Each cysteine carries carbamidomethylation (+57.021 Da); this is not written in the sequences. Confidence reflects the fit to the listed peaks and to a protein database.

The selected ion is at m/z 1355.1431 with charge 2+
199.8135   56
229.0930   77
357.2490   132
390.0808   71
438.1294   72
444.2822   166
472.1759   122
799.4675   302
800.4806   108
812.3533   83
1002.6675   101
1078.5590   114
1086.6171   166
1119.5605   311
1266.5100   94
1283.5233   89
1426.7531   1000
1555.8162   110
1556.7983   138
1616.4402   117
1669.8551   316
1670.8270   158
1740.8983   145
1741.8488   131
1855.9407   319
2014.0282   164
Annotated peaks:
  357.25 y3 +PLK
  444.28 y4 +S
  799.47 y7 +NLQ
  1086.62 y10 +STV
  1426.75 y13 +PQD
  1555.82 y14 +E
  1669.86 y15 +N
  1740.90 y16 +A
  1119.56 y21^2
  229.09 b2 +NN
  472.18 b4 +DQ
  1283.52 b12
  1266.51 b12-NH3
Best hit: NNDQPQSANANEPQDSTVNLQSPLK, 90%
Precursor error: +2.9 ppm
Backbone bonds with an ion: 10 of 24
Protein's organism: Homo sapiens
Neutral mass: 2708.272 Da
Stretches of unproven order: D3-Q4, P5-N9, P13-D15, S16-V18, N19-Q21, P23-K25

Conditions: The sample analysed here came from Homo sapiens. The sample: strain: U2OS; treatment: hydroxyurea; time: 24 h; extract: His10-SUMO-2 conjugate purification (denaturing). Digested with trypsin. The spectra were recorded with HCD fragmentation.